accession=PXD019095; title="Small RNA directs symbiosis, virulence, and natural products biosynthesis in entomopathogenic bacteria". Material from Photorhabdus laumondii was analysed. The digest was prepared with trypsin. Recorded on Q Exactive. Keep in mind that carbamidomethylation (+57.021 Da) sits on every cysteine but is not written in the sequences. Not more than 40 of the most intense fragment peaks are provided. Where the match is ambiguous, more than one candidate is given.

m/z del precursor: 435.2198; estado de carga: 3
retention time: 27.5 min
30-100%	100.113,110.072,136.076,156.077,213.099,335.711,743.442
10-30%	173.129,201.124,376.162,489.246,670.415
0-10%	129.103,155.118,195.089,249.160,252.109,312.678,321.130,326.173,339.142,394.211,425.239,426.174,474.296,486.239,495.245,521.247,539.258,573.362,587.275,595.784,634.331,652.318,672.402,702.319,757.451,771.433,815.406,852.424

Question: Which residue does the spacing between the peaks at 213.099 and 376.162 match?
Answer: The gap equals 163.063 and corresponds to tyrosine (Y), which has a residue mass of 163.063.

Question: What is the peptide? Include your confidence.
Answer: LSNHSLYLYGH (confident, 99%)

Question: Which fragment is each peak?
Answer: 156.08: y1, 213.10: y2, 376.16: y3, 489.25: y4, 852.42: y7, 495.25: y8^2, 595.78: y10^2, 201.12: b2, 539.26: b5, 815.41: b7, 195.09: y2-18, 486.24: y8-18^2, 587.28: y10-17^2, 521.25: b5-18, 634.33: b6-18, 173.13: a2, 652.32: precursor^2, 252.11: int(NH), 321.13: int(SNH-18), 339.14: int(SNH), 426.17: int(SNHS), 110.07: immonium H, 136.08: immonium Y